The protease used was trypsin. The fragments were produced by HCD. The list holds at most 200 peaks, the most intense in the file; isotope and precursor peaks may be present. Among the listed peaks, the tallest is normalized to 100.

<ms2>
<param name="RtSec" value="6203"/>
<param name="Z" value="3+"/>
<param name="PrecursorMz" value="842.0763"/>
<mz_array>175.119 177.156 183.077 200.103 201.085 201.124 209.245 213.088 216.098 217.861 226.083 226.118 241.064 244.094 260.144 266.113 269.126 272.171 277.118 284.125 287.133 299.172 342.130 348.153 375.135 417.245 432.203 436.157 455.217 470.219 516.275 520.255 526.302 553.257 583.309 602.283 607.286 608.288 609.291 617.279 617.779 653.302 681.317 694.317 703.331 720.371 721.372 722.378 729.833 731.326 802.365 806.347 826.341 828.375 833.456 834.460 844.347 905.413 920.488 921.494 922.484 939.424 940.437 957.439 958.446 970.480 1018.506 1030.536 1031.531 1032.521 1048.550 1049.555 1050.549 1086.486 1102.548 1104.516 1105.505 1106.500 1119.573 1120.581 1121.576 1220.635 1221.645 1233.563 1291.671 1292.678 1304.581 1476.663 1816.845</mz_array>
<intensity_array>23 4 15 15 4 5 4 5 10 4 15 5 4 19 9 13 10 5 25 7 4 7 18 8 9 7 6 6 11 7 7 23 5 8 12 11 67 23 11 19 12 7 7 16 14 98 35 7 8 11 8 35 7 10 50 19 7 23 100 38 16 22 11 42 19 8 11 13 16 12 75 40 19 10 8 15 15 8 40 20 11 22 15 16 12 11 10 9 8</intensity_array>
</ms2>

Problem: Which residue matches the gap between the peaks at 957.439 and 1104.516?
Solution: A gap of 147.077 fits phenylalanine (F), residue mass 147.068.

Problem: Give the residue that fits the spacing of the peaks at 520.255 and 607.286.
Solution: Gap of 87.031 observed, consistent with residue mass 87.032 for serine (S).

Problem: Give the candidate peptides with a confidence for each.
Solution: ENMKPDELFEATAQSILSCLER
How sure: 99%

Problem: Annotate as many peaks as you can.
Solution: y1+ = 175.119; internal AQ = 200.103; internal SI = 201.124; internal PD = 213.088; a2+ = 216.098; b2-H2O+ = 226.083; b2+ = 244.094; internal MK = 260.144; internal FE = 277.118; y2-NH3+ = 287.133; internal PDE = 342.130; internal FEA = 348.153; b3+ = 375.135; y3+ = 417.245; internal PDEL = 455.217; b8-H2O++ = 470.219; y4+ = 520.255; internal PDELF = 602.283; y5+ = 607.286; y5+ iso1 = 608.288; y5+ iso2 = 609.291; b10++ = 617.279; b10++ iso1 = 617.779; b12-H2O++ = 694.317; b12++ = 703.331; y6+ = 720.371; y6+ iso1 = 721.372; y6+ iso2 = 722.378; b13-H2O++ = 729.833; internal PDELFE = 731.326; b7-H2O+ = 826.341; y7+ = 833.456; y7+ iso1 = 834.460; b7+ = 844.347; y8+ = 920.488; y8+ iso1 = 921.494; b8-H2O+ = 939.424; b8+ = 957.439; b8+ iso1 = 958.446; y9-H2O+ = 1030.536; y9-NH3+ = 1031.531; y9+ = 1048.550; y9+ iso1 = 1049.555; y9+ iso2 = 1050.549; b9-H2O+ = 1086.486; y10-NH3+ = 1102.548; b9+ = 1104.516; y10+ = 1119.573; y10+ iso1 = 1120.581; y10+ iso2 = 1121.576; y11+ = 1220.635; y11+ iso1 = 1221.645; b10+ = 1233.563; y12+ = 1291.671; y12+ iso1 = 1292.678; b11+ = 1304.581; b13+ = 1476.663

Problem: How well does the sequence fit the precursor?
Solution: The m/z should be 842.0735 in theory, so the error is +3.4 ppm.

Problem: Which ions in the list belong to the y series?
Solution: y1, y3, y4, y5, y6, y7, y8, y9, y10, y11 and y12.

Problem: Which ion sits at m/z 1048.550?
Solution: At m/z 1048.550: y9+, corresponding to the last 9 residues (QSILSCLER), charge 1+.

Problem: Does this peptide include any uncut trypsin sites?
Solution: The peptide contains none.